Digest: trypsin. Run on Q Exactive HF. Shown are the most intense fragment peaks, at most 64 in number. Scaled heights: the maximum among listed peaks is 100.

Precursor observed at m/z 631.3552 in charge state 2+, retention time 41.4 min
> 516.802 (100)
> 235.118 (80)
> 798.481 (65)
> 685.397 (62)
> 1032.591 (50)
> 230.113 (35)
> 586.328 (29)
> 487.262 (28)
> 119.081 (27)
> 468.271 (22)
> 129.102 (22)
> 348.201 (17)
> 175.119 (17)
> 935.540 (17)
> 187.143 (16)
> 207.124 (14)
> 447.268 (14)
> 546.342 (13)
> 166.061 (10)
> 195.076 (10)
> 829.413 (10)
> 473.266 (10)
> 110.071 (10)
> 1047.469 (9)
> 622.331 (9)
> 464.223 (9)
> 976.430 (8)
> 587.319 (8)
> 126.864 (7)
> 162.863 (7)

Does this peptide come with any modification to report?
Nope.

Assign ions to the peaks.
immonium H 110.07 | y1 175.12 | int. PH-CO 207.12 | b2 230.11 | int. PH 235.12 | int. PHL 348.20 | int. PHLV 447.27 | b4 464.22 | y9²⁺ 468.27 | y5 487.26 | y10²⁺ 516.80 | int. PHLVV 546.34 | y6 586.33 | y7 685.40 | y8 798.48 | y9 935.54 | y10 1032.59

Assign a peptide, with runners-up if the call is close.
TQPHLVVGTPGR, almost certain, 99%

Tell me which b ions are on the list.
b2 and b4.